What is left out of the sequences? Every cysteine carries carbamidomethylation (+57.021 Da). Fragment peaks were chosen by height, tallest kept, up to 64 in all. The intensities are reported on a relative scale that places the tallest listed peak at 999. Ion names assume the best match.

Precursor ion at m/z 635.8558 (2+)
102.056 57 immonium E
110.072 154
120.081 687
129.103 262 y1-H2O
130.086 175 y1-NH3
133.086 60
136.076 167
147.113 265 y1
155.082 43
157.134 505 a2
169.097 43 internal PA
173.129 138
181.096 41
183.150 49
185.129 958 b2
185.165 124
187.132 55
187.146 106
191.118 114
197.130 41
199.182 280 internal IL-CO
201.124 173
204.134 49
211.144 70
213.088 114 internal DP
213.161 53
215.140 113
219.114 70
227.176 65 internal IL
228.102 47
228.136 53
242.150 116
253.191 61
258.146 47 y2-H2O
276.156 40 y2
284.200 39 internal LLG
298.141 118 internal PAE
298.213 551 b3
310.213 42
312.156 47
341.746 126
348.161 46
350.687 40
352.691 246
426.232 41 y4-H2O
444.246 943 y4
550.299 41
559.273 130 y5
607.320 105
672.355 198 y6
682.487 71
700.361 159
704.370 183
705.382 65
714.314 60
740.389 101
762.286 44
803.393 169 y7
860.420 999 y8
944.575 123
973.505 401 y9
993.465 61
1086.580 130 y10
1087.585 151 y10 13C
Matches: {"AILLGMLDPAEK": "99%"}
Modified residues: none | Calculated monoisotopic mass: 1269.7003 Da | Precursor error: -2.5 ppm | Backbone bonds with an ion: 9 of 11 | Protein match: Peroxiredoxin-6 (PRDX6, P30041) | Stretches of unproven order: A1-I2, P9-A10

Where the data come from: The sample comes from Homo sapiens. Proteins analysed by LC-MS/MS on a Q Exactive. Sample details: method: Q Exactive, LC-MS/MS. Fragmented by HCD.